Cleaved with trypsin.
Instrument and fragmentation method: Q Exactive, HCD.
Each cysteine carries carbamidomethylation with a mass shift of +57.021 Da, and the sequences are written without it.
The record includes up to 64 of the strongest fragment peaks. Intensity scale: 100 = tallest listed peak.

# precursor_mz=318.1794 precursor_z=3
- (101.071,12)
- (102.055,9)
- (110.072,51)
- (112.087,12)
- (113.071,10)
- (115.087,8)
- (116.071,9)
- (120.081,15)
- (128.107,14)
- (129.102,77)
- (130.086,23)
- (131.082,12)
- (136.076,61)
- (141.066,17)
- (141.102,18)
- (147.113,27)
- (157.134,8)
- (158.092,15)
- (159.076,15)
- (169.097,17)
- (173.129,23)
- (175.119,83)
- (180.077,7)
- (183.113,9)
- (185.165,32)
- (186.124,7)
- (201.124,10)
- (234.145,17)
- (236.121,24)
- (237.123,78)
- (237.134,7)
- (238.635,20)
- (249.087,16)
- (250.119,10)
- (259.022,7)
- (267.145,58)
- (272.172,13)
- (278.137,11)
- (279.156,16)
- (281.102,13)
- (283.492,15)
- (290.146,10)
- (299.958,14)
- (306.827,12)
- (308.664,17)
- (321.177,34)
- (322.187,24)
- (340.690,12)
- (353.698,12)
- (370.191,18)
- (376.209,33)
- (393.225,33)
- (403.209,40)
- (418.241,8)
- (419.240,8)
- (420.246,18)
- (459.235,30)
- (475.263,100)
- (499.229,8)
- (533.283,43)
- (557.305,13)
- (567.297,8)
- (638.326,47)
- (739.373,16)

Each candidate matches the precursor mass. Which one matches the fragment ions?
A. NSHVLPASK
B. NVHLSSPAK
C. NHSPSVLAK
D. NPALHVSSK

Best fit: D
Matching the b and y ions to the spectrum gives 2 for A, 2 for B, 1 for C and 8 for D.

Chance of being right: 90%
Not ruled out: LVTYGKDR selected as M+1 - 5%
What each peak is under the best match: [(129.102, "y1-H2O"), (267.145, "b5 2+"), (110.072, "immonium H"), (533.283, "b5"), (321.177, "y3"), (147.113, "y1"), (322.187, "internal ALH"), (130.086, "y1-NH3"), (420.246, "y4"), (234.145, "y2"), (279.156, "y5 2+"), (557.305, "y5"), (419.240, "internal PALH")]